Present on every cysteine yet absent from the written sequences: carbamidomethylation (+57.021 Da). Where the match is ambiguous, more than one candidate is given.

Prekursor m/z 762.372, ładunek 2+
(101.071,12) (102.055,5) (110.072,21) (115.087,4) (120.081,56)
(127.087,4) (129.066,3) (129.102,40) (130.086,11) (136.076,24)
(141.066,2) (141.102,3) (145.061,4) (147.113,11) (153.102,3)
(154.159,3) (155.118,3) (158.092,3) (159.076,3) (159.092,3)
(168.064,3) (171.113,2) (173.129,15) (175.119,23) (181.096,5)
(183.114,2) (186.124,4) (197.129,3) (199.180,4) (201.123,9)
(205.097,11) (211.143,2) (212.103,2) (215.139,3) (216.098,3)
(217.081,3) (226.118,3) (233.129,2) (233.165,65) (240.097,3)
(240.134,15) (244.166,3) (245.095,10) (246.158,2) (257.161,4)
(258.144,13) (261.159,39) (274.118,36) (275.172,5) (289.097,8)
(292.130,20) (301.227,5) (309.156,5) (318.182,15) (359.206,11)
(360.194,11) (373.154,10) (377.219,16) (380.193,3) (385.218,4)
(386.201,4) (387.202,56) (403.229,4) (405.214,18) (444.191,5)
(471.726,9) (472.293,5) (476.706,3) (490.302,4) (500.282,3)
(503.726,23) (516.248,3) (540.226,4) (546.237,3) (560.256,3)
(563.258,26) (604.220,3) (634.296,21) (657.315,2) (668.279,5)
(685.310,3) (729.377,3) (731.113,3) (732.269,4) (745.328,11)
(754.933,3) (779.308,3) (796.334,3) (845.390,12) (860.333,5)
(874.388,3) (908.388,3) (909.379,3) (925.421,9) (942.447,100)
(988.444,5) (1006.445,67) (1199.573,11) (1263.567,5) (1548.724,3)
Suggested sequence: IFGSIPM(+15.99)QACQQK
Conf.: 99%
Cleavages seen: 10 of 12 | Taxon: Homo sapiens | Order taken from the database: I1-F2, M7-Q8
Assignments: 101.071 immonium Q; 120.081 immonium F; 129.102 y_1-H2O; 130.086 y_1-NH3; 145.061 internal GS; 147.113 y_1; 173.129 internal SI-CO; 183.114 internal SI-H2O; 201.123 internal SI; 205.097 internal FG; 211.143 internal IP; 233.165 a_2; 245.095 internal PM(+15.99); 257.161 y_2-H2O; 258.144 y_2-NH3; 261.159 b_2; 274.118 internal FGS-H2O; 275.172 y_2; 289.097 internal CQ; 292.130 internal FGS; 318.182 b_3; 373.154 internal PM(+15.99)Q; 377.219 a_4; 385.218 y_3-H2O; 386.201 y_3-NH3; 387.202 b_4-H2O; 403.229 y_3; 405.214 b_4; 444.191 internal PM(+15.99)QA; 471.726 y_8-CH4SO^2; 500.282 b_5-H2O; 503.726 y_8^2; 546.237 y_4-NH3; 563.258 y_4; 604.220 internal PM(+15.99)QAC; 634.296 y_5; 745.328 y_6-NH3; 845.390 y_7-CH4SO; 909.379 y_7; 942.447 y_8-CH4SO; 1006.445 y_8; 1263.567 y_11

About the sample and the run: The sample under study is from Homo sapiens. Recorded for this sample: strain: HUVEC (primary human umbilical vein endothelial cells); material: endothelial cells; treatment: interleukin 1-beta; extract: nuclear protein fraction; method: label-free DDA, Q Exactive. Proteolytic enzyme: trypsin. The data were collected using HCD fragmentation.